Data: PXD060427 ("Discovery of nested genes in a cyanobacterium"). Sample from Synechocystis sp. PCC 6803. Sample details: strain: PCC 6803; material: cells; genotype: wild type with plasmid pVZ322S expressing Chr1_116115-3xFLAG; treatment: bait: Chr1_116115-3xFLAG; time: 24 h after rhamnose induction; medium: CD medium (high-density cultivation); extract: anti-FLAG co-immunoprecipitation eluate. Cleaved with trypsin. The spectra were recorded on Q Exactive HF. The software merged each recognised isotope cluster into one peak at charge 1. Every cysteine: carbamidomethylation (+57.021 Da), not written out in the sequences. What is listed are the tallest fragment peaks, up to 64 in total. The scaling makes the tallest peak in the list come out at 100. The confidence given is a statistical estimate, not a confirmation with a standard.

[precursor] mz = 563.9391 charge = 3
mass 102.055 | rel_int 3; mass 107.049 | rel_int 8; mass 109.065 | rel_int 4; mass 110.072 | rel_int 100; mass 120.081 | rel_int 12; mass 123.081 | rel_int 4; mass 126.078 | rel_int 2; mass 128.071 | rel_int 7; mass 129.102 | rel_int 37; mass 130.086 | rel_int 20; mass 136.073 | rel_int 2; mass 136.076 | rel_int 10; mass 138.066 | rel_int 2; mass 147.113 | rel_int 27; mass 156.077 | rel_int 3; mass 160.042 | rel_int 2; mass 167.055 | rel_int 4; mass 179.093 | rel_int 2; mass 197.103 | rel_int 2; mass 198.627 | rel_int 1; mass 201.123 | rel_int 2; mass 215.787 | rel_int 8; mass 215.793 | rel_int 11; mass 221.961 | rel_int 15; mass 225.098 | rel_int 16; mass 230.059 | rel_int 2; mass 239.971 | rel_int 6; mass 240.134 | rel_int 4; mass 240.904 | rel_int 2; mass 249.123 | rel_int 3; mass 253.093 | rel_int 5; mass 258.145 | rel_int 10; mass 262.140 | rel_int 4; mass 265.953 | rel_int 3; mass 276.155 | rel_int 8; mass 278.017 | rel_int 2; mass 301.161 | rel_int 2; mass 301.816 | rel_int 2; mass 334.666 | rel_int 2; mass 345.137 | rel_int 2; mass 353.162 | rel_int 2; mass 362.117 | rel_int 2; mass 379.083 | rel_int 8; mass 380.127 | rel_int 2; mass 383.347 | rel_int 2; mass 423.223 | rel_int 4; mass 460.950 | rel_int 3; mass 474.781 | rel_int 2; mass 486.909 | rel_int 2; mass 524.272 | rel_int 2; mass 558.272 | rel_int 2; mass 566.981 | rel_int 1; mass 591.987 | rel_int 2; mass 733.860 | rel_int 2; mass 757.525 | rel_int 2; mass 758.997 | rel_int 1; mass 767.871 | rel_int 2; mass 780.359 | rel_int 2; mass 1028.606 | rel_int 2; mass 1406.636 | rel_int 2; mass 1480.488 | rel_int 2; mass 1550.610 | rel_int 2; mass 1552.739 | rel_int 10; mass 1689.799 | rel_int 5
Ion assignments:
147.113 → y1
276.155 → y2
423.223 → y3
524.272 → y4
1552.739 → y14
225.098 → b2
780.359 → b8
129.102 → y1-H2O
130.086 → y1-NH3
258.145 → y2-H2O
767.871 → y14-H2O++
197.103 → a2
1689.799 → precursor
249.123 → int TF
301.161 → int SGR
102.055 → Imm-E
110.072 → Imm-H
120.081 → Imm-F
Plausible peptides:
1) HSGRPGGMKEETFEK: secure, 99%
Formula: C71H112N22O24S
Intensity explained: 63%
Cleavages seen: 7 of 14
From protein: Large ribosomal subunit protein uL13 (rplM, P73294)
Residues: 78-92